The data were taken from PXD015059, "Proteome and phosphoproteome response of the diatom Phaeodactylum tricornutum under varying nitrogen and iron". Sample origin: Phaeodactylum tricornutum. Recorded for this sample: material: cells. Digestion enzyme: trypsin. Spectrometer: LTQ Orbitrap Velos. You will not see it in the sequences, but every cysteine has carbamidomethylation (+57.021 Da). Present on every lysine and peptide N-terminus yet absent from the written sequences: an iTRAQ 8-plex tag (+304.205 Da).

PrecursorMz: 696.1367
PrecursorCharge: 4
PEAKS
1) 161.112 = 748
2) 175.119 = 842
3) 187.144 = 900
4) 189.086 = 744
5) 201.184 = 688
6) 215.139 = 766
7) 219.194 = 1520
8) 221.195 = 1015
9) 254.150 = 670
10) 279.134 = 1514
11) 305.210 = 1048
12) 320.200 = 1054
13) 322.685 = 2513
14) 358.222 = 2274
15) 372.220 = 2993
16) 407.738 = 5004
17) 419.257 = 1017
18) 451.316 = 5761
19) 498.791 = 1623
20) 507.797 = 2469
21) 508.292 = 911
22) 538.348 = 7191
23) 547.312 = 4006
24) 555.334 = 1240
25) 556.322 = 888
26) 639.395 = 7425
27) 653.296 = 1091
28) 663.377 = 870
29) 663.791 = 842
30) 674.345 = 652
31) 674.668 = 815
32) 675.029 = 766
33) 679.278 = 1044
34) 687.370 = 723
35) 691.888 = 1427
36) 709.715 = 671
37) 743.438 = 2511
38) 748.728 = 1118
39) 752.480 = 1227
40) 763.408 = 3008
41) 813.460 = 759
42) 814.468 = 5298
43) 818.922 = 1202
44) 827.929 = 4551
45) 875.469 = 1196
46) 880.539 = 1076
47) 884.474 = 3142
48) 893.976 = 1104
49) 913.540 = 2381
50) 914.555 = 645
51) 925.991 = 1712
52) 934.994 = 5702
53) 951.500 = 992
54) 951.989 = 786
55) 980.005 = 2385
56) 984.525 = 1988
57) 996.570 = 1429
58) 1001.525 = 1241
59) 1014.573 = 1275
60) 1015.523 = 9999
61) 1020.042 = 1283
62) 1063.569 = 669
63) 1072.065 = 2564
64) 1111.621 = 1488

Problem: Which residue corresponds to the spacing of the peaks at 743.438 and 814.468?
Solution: The gap equals 71.030 and corresponds to alanine (A), which has a residue mass of 71.037.

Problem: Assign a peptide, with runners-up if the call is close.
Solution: NAGPVAVTIETTRGDDGALTSK
Posterior probability: 0.99
Also possible: none in contention

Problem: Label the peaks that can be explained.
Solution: 451.316 [y1]; 538.348 [y2]; 639.395 [y3]; 320.200 [y3^2]; 752.480 [y4]; 880.539 [y6]; 763.408 [y12^2]; 827.929 [y13^2]; 884.474 [y14^2]; 934.994 [y15^2]; 984.525 [y16^2]; 1020.042 [y17^2]; 419.257 [b1]; 547.312 [b3]; 743.438 [b5]; 814.468 [b6]; 913.540 [b7]; 893.976 [b15^2]; 951.500 [b16^2]; 980.005 [b17^2]; 1015.523 [b18^2]; 1072.065 [b19^2]; 818.922 [y13-18^2]; 875.469 [y14-18^2]; 925.991 [y15-18^2]; 996.570 [b8-18]; 187.144 [internal-TI-28]; 189.086 [internal-TS]; 215.139 [internal-TI]; 254.150 [internal-GPV]; 305.210 [cleaved tag]

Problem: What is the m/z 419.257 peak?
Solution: Peak m/z 419.257 -> b1: the first residue (N), charge 1+.